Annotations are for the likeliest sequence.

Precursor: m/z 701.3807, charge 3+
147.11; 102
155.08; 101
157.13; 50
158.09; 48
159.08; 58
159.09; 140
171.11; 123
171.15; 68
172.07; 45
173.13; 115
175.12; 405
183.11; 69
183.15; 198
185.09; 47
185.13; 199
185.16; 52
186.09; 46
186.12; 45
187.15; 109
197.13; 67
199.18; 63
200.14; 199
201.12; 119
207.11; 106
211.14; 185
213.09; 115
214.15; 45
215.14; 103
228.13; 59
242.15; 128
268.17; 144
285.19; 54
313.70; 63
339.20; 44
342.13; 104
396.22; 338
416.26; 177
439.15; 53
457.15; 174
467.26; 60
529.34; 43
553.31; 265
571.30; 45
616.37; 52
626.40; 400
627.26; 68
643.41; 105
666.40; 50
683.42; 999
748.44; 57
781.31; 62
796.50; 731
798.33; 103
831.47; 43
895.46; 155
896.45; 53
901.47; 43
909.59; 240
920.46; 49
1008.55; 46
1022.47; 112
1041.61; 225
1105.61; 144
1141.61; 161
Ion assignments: y1 175.12, y3 416.26, y4 529.34, y5 626.40, y5++ 313.70, y6 683.42, y7 796.50, y8 909.59, b2 172.07, b8 798.33, y1-NH3 158.09, y6-NH3 666.40, VAP internal 268.17, APGL internal 339.20, PDE internal 342.13, PGLQ internal 396.22, PDED internal 457.15, PDEDVA internal 627.26
Assignment: GNPDEDVAPGLQILGPILQR [fairly high, 90%]
Molecular formula: C92H152N26O30 | Precursor error: +1.7 ppm | Matched intensity: 48% | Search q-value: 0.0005 | Source protein: Rab GDP dissociation inhibitor (PTTT1_LOCUS21044, A0A8J9S678) | Protein positions: 364-383 | Taxon: Phaeodactylum tricornutum | Residues the ladder does not order: G1-N2, P3-A8, P9-Q12, L18-Q19

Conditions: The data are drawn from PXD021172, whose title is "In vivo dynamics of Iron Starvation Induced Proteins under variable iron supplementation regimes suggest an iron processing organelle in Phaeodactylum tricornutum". This one is from Phaeodactylum tricornutum. The sample: material: cells. Protease used: trypsin. Spectrometer: Q Exactive Plus.